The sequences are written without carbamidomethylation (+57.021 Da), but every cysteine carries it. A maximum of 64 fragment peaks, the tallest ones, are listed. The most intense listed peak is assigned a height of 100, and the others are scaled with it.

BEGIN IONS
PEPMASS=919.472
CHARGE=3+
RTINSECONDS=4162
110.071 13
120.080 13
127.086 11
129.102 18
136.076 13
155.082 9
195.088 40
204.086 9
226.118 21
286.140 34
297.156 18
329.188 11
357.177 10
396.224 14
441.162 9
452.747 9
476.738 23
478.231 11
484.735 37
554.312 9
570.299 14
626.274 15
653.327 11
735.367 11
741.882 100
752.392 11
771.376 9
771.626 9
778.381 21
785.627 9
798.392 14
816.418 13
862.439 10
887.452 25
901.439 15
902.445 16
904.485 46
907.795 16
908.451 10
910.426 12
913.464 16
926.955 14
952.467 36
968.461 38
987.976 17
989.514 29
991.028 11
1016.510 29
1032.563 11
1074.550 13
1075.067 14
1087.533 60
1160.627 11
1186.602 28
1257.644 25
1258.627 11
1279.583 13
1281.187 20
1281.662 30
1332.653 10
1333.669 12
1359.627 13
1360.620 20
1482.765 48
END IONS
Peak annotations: imm(H) at 110.071, b2 at 195.088, GAP internal at 226.118, N(deam)GL internal at 286.140, y3 at 329.188, QGLP internal at 396.224, y10^2 at 452.747, y6 at 554.312, y16^2 at 735.367, b8 at 778.381, b17^2 at 798.392, b18^2 at 862.439, y10 at 904.485, p-NH3^3 at 913.464, y22^2 at 989.514, y12 at 1032.563, y24^2 at 1074.550, y13 at 1160.627, y14-H2O at 1257.644, y14-NH3 at 1258.627, y28^2 at 1281.187, y15 at 1332.653
Peptide candidates: {"GHN(deam)GLQGLPGLAGLHGDQGAPGPVGPAGPR picked at isotope +1": "more likely than not, 80%"}
Observed mass: 2755.394 Da (M+1 peak)

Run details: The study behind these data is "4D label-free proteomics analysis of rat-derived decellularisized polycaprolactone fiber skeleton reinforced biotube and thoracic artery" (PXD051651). Taxonomy: Rattus norvegicus. The study profiles the proteins in two decellularized rat-derived scaffolds to judge their capacity to induce vascular regeneration as vascular grafts. It compares a decellularized polycaprolactone fiber skeleton reinforced biotube with decellularized thoracic artery using label-free proteomics. Decellularized scaffolds trypsin-digested; peptides separated on EASY-nLC 1000 nano-UHPLC, NSI ionization, analysed label-free (4D) on Orbitrap Exploris 480. Sample details: material: decellularized polycaprolactone fiber reinforced biotube. The digest was prepared with trypsin. Peptides were fragmented with HCD.